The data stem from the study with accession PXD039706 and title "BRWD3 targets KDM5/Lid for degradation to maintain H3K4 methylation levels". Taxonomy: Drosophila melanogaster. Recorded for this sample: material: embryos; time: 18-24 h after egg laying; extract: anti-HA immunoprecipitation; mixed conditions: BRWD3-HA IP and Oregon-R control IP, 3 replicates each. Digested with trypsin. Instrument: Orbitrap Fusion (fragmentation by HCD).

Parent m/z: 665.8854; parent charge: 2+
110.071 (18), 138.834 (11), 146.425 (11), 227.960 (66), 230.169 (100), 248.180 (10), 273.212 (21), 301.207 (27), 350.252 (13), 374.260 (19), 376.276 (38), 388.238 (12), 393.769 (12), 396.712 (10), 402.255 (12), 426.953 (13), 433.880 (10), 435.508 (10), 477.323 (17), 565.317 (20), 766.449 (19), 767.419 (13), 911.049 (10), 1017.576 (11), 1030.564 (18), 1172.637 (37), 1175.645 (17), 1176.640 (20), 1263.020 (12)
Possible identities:
  (tmt)-ATYTTSTK(tmt) | confident, 99%
Modified residues: a TMT 6/10/11-plex tag on the N-terminus and a TMT 6/10/11-plex tag on K8
Calculated monoisotopic mass: 1329.7546 Da
Precursor error: +1.3 ppm
Intensity explained: 50%
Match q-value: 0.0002
Source protein: Terribly reduced optic lobes, isoform BD (trol, A0ACD4DAU3)
Location: 2216-2223
Observed mass: 1329.756 Da
Residues whose order the peaks leave open: none
Annotation: cleaved tag at 230.169, a1 at 273.212, b1 at 301.207, a2 at 374.260, y1 at 376.276, b2 at 402.255, y2 at 477.323, b3 at 565.317, y5 at 766.449, b5 at 767.419, y7 at 1030.564